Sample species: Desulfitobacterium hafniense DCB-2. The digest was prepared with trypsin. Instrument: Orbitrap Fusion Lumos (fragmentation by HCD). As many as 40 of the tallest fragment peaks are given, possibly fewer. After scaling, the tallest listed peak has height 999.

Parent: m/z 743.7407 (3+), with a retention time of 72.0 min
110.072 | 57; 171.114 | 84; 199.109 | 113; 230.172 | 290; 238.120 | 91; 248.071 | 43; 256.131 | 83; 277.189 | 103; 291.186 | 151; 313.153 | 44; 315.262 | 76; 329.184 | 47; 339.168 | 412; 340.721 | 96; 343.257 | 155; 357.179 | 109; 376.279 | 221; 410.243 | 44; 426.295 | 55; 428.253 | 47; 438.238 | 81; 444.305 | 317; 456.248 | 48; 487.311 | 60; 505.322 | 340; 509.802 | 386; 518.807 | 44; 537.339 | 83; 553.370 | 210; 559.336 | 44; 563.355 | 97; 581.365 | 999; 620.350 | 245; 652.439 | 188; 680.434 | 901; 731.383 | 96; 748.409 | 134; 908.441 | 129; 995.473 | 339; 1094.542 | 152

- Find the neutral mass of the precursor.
  2228.200 Da, from (m/z − 1.00728) × 3.

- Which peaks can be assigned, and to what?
  376.279 (y1), 505.322 (y2), 620.350 (y3), 748.409 (y4), 908.441 (y5), 995.473 (y6), 1094.542 (y7), 343.257 (b1), 444.305 (b2), 581.365 (b3), 291.186 (b3++), 680.434 (b4), 340.721 (b4++), 518.807 (b8++), 487.311 (y2-H2O), 731.383 (y4-NH3), 426.295 (b2-H2O), 563.355 (b3-H2O), 509.802 (b8-H2O++), 559.336 (b9-H2O++), 315.262 (a1), 553.370 (a3), 652.439 (a4), 171.114 (int. PT-CO), 199.109 (int. PT), 238.120 (int. PTG-H2O), 248.071 (int. SC(cam)), 256.131 (int. PTG), 357.179 (int. PTGT), 456.248 (int. PTGTV), 110.072 (imm. H), 230.172 (intact tag)

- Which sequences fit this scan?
  (tmt)-ITHVPTGTVVSC(cam)QDEK(tmt)
Match probability: 0.99
Other contenders: none found